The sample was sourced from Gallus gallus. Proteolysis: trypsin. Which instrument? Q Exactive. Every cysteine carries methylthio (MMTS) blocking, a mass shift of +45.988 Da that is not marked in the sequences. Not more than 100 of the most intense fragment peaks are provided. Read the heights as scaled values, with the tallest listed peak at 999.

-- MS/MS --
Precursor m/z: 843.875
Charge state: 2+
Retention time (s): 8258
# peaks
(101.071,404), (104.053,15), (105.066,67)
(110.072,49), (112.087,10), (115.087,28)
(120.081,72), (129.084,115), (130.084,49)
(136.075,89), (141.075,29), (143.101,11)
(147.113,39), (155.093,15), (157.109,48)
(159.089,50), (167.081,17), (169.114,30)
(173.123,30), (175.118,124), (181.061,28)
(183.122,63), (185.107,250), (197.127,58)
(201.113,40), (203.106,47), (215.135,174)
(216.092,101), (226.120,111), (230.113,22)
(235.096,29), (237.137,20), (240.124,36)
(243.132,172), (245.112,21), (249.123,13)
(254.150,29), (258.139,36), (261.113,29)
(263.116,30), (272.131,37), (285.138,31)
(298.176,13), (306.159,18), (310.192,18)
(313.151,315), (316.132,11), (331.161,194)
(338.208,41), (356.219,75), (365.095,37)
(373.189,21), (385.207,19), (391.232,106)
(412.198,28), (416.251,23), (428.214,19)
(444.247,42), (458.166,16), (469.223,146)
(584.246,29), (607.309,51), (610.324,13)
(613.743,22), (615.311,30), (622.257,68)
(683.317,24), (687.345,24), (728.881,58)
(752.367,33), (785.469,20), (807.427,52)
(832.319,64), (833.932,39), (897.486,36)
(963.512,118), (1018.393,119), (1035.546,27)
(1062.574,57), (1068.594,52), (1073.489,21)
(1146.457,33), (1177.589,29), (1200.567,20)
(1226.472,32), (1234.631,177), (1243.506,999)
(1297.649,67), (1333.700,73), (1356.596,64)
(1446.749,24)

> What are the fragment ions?
101.071 imm. Q, 104.053 imm. M, 112.087 imm. R-NH3, 136.075 imm. Y, 157.109 y1-H2O, 159.089 imm. W, 175.118 y1, 203.106 b2, 306.159 y2, 313.151 b3-H2O, 331.161 b3, 412.198 internal PQW, 416.251 a4, 444.247 b4, 469.223 y3, 584.246 y4, 613.743 y9-NH3²⁺, 622.257 y9²⁺, 683.317 y5, 832.319 y6, 1018.393 y7, 1146.457 y8, 1226.472 y9-NH3, 1243.506 y9, 1356.596 y10

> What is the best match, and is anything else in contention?
  TTQIPQWCVDYMR (secure, 99%)